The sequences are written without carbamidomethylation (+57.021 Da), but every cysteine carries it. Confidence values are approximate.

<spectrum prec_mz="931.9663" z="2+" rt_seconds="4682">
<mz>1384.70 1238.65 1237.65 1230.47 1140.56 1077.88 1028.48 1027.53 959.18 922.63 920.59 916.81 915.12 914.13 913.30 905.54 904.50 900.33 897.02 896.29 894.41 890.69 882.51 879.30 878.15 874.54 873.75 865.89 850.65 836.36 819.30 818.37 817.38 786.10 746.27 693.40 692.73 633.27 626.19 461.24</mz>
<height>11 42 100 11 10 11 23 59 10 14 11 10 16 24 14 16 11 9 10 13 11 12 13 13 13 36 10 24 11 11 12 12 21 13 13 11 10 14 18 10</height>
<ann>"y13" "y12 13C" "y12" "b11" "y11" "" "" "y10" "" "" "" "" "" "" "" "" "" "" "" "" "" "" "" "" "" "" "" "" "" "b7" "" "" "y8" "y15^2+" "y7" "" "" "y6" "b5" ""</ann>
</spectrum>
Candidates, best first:
* EYADFPLPIALAENSGR (99%)
Modified residues: none
Formula: C84H127N21O27
Precursor error: -1.6 ppm
Bonds covered: 8 of 16
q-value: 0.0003
Neutral mass: 1861.918 Da

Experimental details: Enzymatic digestion was performed using trypsin. Peptide fragmentation: CID. MS2 resolution: low (0.5 m/z tolerance).